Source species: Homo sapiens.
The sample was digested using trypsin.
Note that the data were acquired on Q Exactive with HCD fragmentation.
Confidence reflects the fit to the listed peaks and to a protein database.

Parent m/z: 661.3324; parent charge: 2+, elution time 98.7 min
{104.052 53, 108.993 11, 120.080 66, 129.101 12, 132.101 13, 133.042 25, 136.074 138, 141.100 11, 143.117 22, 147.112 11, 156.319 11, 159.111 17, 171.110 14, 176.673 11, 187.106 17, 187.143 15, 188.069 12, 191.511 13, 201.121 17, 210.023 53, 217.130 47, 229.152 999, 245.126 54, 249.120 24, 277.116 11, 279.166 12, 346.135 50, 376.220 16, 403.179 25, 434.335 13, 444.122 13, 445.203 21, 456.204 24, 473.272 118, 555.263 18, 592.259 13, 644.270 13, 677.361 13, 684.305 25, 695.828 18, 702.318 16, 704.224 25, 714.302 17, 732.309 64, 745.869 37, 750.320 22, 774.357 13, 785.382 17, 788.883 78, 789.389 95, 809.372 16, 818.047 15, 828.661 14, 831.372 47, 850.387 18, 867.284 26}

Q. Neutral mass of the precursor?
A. 1320.650 Da [(m/z − 1.00728) × 2].

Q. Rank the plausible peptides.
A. EFSVTDAVPFPI - near certain, 99%

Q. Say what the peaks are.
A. immonium F (120.080); y1 (132.101); int AV-28 (143.117); int SV-28 (159.111); int AV (171.110); int SV (187.106); int VT (201.121); int PF-28 (217.130); y2 (229.152); int PF (245.126); a2 (249.120); b2 (277.116); b3-18 (346.135); y3 (376.220); int SVTD (403.179); b4-18 (445.203); y4 (473.272); b7-18 (732.309); b7 (750.320)

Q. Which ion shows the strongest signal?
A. That peak, m/z 229.152, is y2: the last 2 residues (PI), charge 1+.